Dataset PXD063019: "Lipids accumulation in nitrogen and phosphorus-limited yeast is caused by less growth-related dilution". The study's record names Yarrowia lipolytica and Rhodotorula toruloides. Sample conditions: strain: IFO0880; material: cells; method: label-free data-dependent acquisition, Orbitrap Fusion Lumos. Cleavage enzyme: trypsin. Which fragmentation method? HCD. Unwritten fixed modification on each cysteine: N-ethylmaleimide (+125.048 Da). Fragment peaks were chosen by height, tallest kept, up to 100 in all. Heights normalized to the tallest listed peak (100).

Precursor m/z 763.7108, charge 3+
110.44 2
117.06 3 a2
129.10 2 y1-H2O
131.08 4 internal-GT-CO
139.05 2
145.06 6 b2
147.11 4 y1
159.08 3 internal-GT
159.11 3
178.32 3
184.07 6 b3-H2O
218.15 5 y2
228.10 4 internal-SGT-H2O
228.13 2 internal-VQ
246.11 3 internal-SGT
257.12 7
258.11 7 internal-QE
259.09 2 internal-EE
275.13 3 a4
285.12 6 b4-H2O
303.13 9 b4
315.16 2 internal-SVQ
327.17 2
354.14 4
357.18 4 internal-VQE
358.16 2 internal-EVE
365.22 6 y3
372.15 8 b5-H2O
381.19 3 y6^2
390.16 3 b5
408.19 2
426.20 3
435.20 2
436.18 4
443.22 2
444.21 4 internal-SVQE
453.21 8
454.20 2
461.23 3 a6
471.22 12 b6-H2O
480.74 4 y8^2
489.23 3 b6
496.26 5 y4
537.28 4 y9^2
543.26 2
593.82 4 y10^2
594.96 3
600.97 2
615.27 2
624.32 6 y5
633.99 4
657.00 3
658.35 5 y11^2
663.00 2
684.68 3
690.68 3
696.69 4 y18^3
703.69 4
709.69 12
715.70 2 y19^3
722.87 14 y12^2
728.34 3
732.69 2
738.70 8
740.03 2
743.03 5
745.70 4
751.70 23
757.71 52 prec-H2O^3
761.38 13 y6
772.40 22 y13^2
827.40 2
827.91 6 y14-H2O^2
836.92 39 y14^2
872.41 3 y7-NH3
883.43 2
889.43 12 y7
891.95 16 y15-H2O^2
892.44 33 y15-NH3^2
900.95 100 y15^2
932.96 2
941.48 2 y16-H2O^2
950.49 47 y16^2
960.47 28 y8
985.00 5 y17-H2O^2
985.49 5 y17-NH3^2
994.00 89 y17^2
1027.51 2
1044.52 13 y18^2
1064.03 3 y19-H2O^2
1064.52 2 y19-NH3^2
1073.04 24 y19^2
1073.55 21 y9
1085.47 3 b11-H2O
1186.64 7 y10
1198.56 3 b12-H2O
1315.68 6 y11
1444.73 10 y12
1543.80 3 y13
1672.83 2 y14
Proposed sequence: GSGTSVQEVEELLAQHQMFAK
How sure: confident, 99%
Could also be: none in contention
Formula: C98H157N27O34S
Backbone bonds with an ion: 19 of 20
Order not shown by the fragments: G1-S2